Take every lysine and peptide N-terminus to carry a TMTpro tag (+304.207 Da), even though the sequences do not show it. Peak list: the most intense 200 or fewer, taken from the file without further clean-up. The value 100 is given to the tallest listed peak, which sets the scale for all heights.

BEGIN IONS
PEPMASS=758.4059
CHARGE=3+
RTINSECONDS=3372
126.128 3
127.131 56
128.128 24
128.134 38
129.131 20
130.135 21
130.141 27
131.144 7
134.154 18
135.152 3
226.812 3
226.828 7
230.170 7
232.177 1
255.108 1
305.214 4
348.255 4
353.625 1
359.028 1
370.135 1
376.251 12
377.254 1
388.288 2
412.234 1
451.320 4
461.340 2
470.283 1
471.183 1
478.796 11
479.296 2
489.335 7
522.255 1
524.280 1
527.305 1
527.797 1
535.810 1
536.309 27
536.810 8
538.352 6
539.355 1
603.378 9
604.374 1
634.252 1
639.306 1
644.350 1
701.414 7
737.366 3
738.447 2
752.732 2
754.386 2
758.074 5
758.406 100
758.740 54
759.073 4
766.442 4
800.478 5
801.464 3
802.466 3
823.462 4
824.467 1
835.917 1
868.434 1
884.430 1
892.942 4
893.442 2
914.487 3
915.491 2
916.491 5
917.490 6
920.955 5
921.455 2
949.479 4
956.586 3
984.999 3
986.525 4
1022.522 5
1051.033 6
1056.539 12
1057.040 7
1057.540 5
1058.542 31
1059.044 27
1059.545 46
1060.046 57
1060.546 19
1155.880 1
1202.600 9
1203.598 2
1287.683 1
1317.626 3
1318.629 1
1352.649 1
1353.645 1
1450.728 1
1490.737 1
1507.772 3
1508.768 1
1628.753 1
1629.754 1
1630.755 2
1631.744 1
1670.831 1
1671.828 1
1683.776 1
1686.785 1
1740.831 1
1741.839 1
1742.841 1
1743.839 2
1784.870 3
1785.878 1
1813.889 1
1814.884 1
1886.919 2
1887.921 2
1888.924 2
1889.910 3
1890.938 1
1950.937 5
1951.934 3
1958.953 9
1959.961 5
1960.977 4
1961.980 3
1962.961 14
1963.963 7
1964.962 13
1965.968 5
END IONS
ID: AINYGYTDDRVYSK
How sure: confident, 99%
Close rivals: none
Mods: only the fixed ones | Chemical formula: C90[13C]14H159N21[15N]4O31 | Precursor error: -1.2 ppm | Cleavages seen: 12 of 13 | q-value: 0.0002 | Observed mass: 2272.196 Da | Order taken from the database: T7-D8
Annotation: {"758.406": "p+++", "127.131": "reporter", "758.740": "p+++ 13C", "128.134": "reporter", "130.141": "reporter", "536.309": "y6++", "128.128": "reporter", "130.135": "reporter", "129.131": "reporter", "134.154": "reporter", "376.251": "b1", "478.796": "y5++", "603.378": "b3", "1202.600": "b8", "536.810": "y6++ 13C", "489.335": "b2", "131.144": "reporter", "701.414": "y3", "538.352": "y2", "800.478": "y4", "823.462": "b5", "305.214": "tag ion", "949.479": "y13++", "759.073": "p+++ 13C2", "892.942": "y12++", "451.320": "y1", "766.442": "b4", "348.255": "a1", "986.525": "b6", "126.128": "reporter", "1784.870": "y12", "1507.772": "y10", "135.152": "reporter", "737.366": "b10++", "956.586": "y5", "1317.626": "b9", "754.386": "y10++", "1203.598": "b8 13C", "752.732": "p-NH3+++", "738.447": "a4", "893.442": "y12++ 13C", "479.296": "y5++ 13C", "461.340": "a2", "868.434": "b12++", "835.917": "y11++", "1670.831": "y11", "1508.768": "y10 13C", "884.430": "y12-NH3++", "1785.878": "y12 13C", "1318.629": "b9 13C", "644.350": "y8++", "824.467": "b5 13C", "1671.828": "y11 13C", "1490.737": "y10-NH3", "527.305": "y6-H2O++", "1287.683": "y8", "539.355": "y2 13C", "470.283": "y5-NH3++", "377.254": "b1 13C", "527.797": "y6-NH3++"}

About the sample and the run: The peptides come from proteins digested with trypsin. Instrument: Orbitrap Fusion Lumos.